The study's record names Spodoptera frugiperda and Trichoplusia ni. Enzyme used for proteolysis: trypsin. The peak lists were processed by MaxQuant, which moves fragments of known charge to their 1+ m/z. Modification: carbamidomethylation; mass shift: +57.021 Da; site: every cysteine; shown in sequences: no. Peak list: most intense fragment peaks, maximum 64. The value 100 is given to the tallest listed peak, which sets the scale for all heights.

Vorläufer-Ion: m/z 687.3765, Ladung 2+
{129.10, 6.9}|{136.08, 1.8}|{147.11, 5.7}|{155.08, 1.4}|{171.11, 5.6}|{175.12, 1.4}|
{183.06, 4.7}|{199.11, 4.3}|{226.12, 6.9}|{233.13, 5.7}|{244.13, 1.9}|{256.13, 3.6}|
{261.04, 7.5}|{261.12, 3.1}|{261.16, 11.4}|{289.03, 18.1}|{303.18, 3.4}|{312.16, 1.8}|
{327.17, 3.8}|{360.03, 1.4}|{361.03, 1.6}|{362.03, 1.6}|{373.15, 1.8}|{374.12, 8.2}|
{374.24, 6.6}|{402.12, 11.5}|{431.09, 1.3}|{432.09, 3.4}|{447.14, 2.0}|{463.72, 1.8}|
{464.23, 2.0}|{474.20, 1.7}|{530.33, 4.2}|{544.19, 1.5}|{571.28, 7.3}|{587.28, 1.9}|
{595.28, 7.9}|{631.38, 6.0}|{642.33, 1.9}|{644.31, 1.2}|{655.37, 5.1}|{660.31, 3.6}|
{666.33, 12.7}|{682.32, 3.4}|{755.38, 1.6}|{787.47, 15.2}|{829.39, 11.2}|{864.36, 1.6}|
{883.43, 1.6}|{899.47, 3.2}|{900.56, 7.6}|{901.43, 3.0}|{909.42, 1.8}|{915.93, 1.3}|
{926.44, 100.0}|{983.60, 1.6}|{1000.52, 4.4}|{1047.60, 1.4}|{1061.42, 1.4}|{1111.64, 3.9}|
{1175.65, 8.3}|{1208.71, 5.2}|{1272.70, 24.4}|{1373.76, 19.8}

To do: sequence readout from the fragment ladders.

The precursor ion (m/z 687.3765, charge 2+) has a neutral mass of 1372.738 Da.

y series, read from the C-terminus, beginning at water plus a proton (19.018):
y1 147.11: +128.09 = K
y2 261.16: +114.05 = N
y3 374.24: +113.08 = L/I
y ion 530.33: +156.09 = a gap consistent with R, or G + V
y ion 631.38: +101.05 = T
y ion 787.47: +156.09 = a gap consistent with R, or G + V
y ion 900.56: +113.09 = L/I
y ion 1047.60: +147.04 = M(+15.99)
y ion 1175.65: +128.05 = a gap consistent with Q, or A + G
y ion 1272.70: +97.05 = P
Final y -> MH+: 101.05 = T

The b series is read from the N-terminus and starts from a proton (1.007):
b2 199.11: +198.10 = a gap consistent with P + T
b3 256.13: +57.02 = G
b4 327.17: +71.04 = A
b5 474.20: +147.03 = M(+15.99)
b6 587.28: +113.08 = L/I
b7 644.31: +57.03 = G
b ion 1000.52: +356.21 = a stretch that the mass alone does not identify
Delta mass, final b ion to full peptide (MH+ minus water): 355.22 = a stretch that the mass alone does not identify

Across the two ladders, b 644.31 to the complement of y 631.38: 99.06 = V

Putting the steps together: TPGAM(ox)LGVT[156.09]LNK. This is not a full sequence. Leu and Ile weigh the same, so both are written L.

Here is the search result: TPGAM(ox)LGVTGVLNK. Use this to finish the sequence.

GV weighs 156.090, for the gap of 156.09.
The whole peptide comes to 1372.738 Da, against 1372.738 measured.

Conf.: 99%
Matched peaks:
y1-H2O: 129.10
y1: 147.11
a2: 171.11
b2: 199.11
int PGA: 226.12
y2-NH3: 244.13
b3: 256.13
y2: 261.16
b4: 327.17
int PGAM(ox): 373.15
y3: 374.24
b5: 474.20
y5: 530.33
b6: 587.28
y6: 631.38
b7: 644.31
parent-CH4SO++: 655.37
y8: 787.47
b10-H2O: 883.43
y9: 900.56
y10-CH4SO: 983.60
b11: 1000.52
y10: 1047.60
y12-CH4SO: 1111.64
y12: 1175.65
y13: 1272.70